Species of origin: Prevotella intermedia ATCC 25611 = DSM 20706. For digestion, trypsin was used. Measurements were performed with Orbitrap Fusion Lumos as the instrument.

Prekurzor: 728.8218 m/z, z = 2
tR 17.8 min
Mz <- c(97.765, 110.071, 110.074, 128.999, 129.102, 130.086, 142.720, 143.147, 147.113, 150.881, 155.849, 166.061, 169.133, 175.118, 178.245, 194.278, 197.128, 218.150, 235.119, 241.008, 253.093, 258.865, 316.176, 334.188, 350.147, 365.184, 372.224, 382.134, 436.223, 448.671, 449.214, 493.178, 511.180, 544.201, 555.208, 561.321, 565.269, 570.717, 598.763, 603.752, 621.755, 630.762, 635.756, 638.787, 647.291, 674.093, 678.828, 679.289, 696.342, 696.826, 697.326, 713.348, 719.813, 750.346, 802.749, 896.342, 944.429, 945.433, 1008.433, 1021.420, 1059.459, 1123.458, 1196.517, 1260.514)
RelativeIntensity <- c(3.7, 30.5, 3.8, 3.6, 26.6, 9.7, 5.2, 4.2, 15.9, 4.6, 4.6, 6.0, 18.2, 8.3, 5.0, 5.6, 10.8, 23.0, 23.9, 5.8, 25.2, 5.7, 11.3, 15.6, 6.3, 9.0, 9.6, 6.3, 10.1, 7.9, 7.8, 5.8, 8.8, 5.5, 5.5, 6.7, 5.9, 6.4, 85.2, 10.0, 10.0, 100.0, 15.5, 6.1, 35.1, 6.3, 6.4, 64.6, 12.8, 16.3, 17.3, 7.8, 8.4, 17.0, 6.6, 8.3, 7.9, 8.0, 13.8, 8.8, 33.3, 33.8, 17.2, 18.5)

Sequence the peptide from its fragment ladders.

A neutral mass of 1455.629 Da follows from the precursor at m/z 728.8218 with charge 2+.

y fragments, read from the C-terminus, starting with one water and one proton (19.018):
y1 147.113: +128.095 = K
y2 218.150: +71.037 = A
y3 365.184: +147.034 = M(+15.99)
y4 436.223: +71.039 = A
y5 565.269: +129.046 = E
y7 750.346: +185.077 = a gap, perhaps A + N, or G + Q
y9 1008.433: +258.087 = a mass that would fit E + E
y10 1123.458: +115.025 = D
y11 1260.514: +137.056 = H
MH+ minus the last y ion: 196.12 = a gap, perhaps P + V

Start at 1.007 (a proton) and follow the b series from the N-terminus:
b2 197.128: +196.121 = a gap, perhaps P + V
b3 334.188: +137.060 = H
b4 449.214: +115.026 = D
b 1021.420: +572.206 = a gap that this step does not resolve

That gives <gap 196.121>HD<gap 258.087><gap 185.077>EAM[Oxidation]AK; these steps do not settle the rest.

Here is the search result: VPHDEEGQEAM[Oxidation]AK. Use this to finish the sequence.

196.121 = VP (calculated 196.121)
258.087 = EE (calculated 258.085)
185.077 = GQ (calculated 185.080)
Peptide mass: 1455.630 Da (calculated).

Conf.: firm, 99%
Peak identities:
- 110.071: immonium H
- 129.102: y1-H2O
- 130.086: y1-NH3
- 147.113: y1
- 169.133: a2
- 197.128: b2
- 218.150: y2
- 235.119: internal-PH
- 253.093: internal-HD
- 316.176: b3-H2O
- 334.188: b3
- 350.147: internal-PHD
- 365.184: y3
- 372.224: y4-CH4SO
- 382.134: internal-HDE
- 436.223: y4
- 449.214: b4
- 511.180: internal-HDEE
- 565.269: y5
- 598.763: y11-CH4SO^2
- 621.755: y11-H2O^2
- 630.762: y11^2
- 647.291: y12-CH4SO^2
- 679.289: y12^2
- 696.826: precursor-CH4SO^2
- 697.326: precursor-CH4SO^2 iso1
- 719.813: precursor-H2O^2
- 750.346: y7
- 944.429: y9-CH4SO
- 945.433: y9-CH4SO iso1
- 1008.433: y9
- 1021.420: b9
- 1059.459: y10-CH4SO
- 1123.458: y10
- 1196.517: y11-CH4SO
- 1260.514: y11